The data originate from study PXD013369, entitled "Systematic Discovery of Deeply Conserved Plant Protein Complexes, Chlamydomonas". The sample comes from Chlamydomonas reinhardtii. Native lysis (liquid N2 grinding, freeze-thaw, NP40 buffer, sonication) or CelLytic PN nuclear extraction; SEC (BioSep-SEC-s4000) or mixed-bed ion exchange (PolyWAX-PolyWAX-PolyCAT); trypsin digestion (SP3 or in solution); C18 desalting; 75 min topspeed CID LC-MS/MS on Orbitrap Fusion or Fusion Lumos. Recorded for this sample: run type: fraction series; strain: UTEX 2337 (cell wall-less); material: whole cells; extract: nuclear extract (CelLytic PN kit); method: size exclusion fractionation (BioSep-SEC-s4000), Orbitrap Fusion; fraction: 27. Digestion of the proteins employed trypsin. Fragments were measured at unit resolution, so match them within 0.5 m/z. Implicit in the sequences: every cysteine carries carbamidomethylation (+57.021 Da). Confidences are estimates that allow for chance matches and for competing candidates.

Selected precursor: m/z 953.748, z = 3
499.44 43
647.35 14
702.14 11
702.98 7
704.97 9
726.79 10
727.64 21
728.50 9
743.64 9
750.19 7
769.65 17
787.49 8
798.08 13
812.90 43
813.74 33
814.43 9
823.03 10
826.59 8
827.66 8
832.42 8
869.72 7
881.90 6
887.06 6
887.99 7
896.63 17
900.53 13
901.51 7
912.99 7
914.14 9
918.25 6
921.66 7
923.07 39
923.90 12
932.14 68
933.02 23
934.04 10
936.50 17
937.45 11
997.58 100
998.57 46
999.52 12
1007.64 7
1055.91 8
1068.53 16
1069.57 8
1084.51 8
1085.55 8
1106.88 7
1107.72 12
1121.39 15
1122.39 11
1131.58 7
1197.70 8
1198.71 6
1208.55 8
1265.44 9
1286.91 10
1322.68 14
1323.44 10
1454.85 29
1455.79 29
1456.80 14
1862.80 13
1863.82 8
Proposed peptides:
  SEADTDMKDQSGGPGGEEAPPGVGEEGAGK 0.90
Modifications: none; Chemical formula: C114H179N33O51S; Calculated monoisotopic mass: 2858.2148 Da; Intensity explained: 53%; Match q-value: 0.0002; Source protein: Uncharacterized protein (CHLRE_01g038850v5, A0A2K3E781); Measured neutral mass: 2858.222 Da
Peak identities:
499.44 43 y11 2+
647.35 14 y7
702.14 11 ?
702.98 7 ?
704.97 9 ?
726.79 10 ?
727.64 21 ?
728.50 9 ?
743.64 9 ?
750.19 7 b7
769.65 17 y17 2+
787.49 8 ?
798.08 13 y18 2+
812.90 43 ?
813.74 33 ?
814.43 9 ?
823.03 10 b17-H2O 2+
826.59 8 y19 2+
827.66 8 ?
832.42 8 ?
869.72 7 ?
881.90 6 y28 3+
887.06 6 ?
887.99 7 ?
896.63 17 b18 2+
900.53 13 y10
901.51 7 y10 M+1
912.99 7 ?
914.14 9 ?
918.25 6 ?
921.66 7 ?
923.07 39 b19-H2O 2+
923.90 12 ?
932.14 68 b19 2+
933.02 23 ?
934.04 10 ?
936.50 17 ?
937.45 11 ?
997.58 100 y11
998.57 46 y11 M+1
999.52 12 ?
1007.64 7 ?
1055.91 8 y23 2+
1068.53 16 y12
1069.57 8 y12 M+1
1084.51 8 ?
1085.55 8 ?
1106.88 7 b23 2+
1107.72 12 ?
1121.39 15 y24 2+ or b10
1122.39 11 ?
1131.58 7 ?
1197.70 8 y13
1198.71 6 y13 M+1
1208.55 8 b11
1265.44 9 b12
1286.91 10 y27 2+
1322.68 14 ?
1323.44 10 ?
1454.85 29 ?
1455.79 29 ?
1456.80 14 ?
1862.80 13 b19
1863.82 8 b19 M+1